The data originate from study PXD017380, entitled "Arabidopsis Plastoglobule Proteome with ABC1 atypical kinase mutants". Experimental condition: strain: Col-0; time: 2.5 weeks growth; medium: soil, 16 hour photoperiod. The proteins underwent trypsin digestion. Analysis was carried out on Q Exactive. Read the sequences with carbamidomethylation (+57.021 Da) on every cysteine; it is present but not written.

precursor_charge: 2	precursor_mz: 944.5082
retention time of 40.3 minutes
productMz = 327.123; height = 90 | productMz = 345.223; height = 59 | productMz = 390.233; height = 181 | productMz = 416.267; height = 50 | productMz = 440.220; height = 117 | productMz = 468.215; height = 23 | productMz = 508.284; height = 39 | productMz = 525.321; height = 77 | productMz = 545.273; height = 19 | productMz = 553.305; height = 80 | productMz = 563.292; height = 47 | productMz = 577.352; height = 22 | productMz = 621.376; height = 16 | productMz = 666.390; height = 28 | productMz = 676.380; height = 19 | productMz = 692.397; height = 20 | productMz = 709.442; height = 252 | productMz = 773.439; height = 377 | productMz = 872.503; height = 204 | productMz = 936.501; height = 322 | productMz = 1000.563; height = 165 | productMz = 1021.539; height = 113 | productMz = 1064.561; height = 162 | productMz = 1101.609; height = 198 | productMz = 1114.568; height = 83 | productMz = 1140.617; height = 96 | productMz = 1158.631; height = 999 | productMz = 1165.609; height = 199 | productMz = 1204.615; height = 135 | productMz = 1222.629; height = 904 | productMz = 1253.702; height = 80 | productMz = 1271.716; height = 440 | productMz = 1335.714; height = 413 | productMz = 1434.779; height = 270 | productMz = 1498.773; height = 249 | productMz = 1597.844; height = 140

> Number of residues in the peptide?
16 residues long.

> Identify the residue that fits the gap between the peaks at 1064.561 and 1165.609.
Gap of 101.048 observed, consistent with residue mass 101.048 for threonine (T).

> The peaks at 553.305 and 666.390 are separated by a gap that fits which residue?
The observed gap, 113.085, agrees with the residue mass of leucine or isoleucine (L/I), 113.084.

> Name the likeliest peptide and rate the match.
LLYYLGTQYPIM(ox)GALR
Assignment confidence: near certain

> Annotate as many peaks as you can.
1158.631 y11-CH4SO+; 1222.629 y11+; 1271.716 y12-CH4SO+; 1335.714 y12+; 773.439 y7+; 936.501 y8+; 1434.779 y13-CH4SO+; 709.442 y7-CH4SO+; 1498.773 y13+; 872.503 y8-CH4SO+; 1165.609 y10+; 1101.609 y10-CH4SO+; 1000.563 y9-CH4SO+; 1064.561 y9+; 1597.844 y14-CH4SO+; 1204.615 y11-H2O+; 440.220 int(LYY); 553.305 b4+; 416.267 y4+; 666.390 b5+; 676.380 y6+

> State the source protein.
Adenylate kinase 5, chloroplastic (At5g35170, Q8VYL1), residues 509 to 524 (not unique: other genes encoding it, 4).

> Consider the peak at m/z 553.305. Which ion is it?
m/z 553.305: b4+, the first 4 residues (LLYY), charge 1+.

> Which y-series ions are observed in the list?
y4, y6, y7, y8, y9, y10, y11, y12 and y13.

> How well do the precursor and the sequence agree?
Since the calculated m/z is 944.5055, the error works out to +2.9 ppm.